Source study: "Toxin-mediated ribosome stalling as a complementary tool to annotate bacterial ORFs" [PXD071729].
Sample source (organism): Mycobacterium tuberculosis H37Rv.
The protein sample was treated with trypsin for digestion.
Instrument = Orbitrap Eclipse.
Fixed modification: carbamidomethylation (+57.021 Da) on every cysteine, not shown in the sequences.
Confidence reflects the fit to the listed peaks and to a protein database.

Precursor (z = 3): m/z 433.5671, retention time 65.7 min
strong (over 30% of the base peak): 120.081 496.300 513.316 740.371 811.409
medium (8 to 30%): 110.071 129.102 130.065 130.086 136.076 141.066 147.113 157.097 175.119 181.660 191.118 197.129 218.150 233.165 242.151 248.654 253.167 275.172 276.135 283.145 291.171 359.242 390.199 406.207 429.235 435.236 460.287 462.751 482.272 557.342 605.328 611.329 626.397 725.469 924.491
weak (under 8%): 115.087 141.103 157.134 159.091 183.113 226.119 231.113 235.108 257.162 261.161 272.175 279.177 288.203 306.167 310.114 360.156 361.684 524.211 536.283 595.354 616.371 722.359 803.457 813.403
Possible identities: {"VGAFLAEDHALR": 0.99}
Elemental formula: C58H91N17O17
Error: +1.2 ppm
Bonds covered: 10 of 11
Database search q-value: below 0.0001
Source protein: Probable acyl-CoA dehydrogenase FadE22 (fadE22, I6X654)
Taxon: Mycobacterium tuberculosis
Measured neutral mass: 1297.679 Da
Residues whose order the peaks leave open: V1-G2
Peak assignments: 175.119 (y1); 288.203 (y2); 359.242 (y3); 496.300 (y4); 248.654 (y4²⁺); 611.329 (y5); 306.167 (y5²⁺); 740.371 (y6); 811.409 (y7); 406.207 (y7²⁺); 924.491 (y8); 462.751 (y8²⁺); 536.283 (y9²⁺); 157.097 (b2); 722.359 (y6-H2O); 361.684 (y6-H2O²⁺); 129.102 (a2); 233.165 (internal FL-CO); 261.161 (internal FL); 276.135 (internal GAF); 110.071 (imm H); 120.081 (imm F)